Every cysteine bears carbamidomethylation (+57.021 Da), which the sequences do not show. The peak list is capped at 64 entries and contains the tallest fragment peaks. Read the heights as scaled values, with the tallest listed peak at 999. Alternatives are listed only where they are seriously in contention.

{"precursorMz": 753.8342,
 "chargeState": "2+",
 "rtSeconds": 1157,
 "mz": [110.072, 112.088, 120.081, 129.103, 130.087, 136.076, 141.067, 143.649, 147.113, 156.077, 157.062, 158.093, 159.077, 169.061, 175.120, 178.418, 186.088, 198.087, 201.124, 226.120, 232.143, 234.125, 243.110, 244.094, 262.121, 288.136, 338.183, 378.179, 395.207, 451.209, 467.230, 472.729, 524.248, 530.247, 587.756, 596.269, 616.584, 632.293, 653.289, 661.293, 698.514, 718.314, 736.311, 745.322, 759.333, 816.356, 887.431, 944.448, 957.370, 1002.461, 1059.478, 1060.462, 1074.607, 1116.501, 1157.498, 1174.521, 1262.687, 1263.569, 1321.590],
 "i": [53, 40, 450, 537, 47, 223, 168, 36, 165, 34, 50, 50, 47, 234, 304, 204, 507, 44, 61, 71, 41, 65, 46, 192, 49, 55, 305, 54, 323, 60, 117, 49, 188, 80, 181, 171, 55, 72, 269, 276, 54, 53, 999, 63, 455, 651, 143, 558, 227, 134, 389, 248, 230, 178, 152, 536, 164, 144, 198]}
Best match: no reliable match
Observed mass: 1505.654 Da

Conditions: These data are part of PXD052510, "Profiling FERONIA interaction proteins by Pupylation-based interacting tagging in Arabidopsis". The sample material stems from Arabidopsis thaliana. The protease used was trypsin. MS2 spectra: HCD, acquired on Orbitrap Fusion Lumos.